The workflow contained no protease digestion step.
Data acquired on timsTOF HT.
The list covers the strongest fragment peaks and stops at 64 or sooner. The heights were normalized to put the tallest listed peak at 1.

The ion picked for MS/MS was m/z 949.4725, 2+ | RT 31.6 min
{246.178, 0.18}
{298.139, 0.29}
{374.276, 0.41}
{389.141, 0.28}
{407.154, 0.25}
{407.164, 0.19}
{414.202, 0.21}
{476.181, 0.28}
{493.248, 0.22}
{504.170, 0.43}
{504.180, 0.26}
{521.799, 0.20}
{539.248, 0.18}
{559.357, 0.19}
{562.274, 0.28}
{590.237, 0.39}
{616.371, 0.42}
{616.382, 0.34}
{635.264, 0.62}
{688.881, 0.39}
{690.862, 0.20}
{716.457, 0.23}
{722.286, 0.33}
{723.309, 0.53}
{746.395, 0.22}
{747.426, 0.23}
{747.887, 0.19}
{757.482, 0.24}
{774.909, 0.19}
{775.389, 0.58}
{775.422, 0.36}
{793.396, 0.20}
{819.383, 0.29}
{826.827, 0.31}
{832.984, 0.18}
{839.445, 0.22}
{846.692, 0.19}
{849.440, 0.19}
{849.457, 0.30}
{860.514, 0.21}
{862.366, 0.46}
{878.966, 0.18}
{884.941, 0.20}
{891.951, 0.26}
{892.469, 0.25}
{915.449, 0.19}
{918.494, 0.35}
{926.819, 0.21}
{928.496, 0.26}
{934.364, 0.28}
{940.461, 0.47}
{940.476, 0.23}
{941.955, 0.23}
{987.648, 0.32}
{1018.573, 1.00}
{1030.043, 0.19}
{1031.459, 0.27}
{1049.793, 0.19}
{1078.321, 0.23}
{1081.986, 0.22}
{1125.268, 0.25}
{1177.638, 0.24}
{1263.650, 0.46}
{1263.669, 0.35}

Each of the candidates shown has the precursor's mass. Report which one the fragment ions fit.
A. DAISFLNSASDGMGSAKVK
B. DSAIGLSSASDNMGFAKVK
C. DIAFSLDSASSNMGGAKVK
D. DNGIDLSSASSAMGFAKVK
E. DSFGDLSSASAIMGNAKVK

E, sequence DSFGDLSSASAIMGNAKVK. b and y ion matches: 4 for A, 3 for B, 4 for C, 3 for D and 15 for E.

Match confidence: high
Annotation: {"1018.573": "y10", "635.264": "b6", "940.461": "prec-H2O 2+", "862.366": "b9-H2O", "504.170": "b5-H2O", "374.276": "y3", "688.881": "y14 2+", "1263.669": "y13", "616.382": "y6", "722.286": "b7", "389.141": "b4-H2O", "891.951": "y18 2+", "407.154": "b4", "747.426": "y7", "746.395": "y15 2+", "839.445": "y17-H2O 2+", "860.514": "y8", "559.357": "y5", "774.909": "y16 2+", "246.178": "y2"}